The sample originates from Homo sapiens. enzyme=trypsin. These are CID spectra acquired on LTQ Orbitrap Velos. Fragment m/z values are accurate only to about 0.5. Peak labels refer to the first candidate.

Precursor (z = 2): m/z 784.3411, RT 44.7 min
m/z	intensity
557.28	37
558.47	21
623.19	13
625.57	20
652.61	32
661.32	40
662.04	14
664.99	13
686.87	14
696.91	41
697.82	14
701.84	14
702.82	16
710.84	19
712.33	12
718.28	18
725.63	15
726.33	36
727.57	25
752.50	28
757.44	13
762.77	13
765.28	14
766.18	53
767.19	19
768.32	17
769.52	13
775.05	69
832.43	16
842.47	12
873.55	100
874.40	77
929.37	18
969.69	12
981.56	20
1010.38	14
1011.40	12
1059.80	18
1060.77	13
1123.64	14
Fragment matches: [(1123.64, "y9+"), (1059.80, "b9+"), (775.05, "precursor-H2O++"), (1060.77, "b9+ isotope")]
Hits: {"LDSELKNMQDM[Oxidation]VE": "60%", "LDSELKNM[Oxidation]QDMVE": "30%"}
Source protein: Keratin, type II cytoskeletal 1 (KRT1, P04264)
Position in protein: 252-264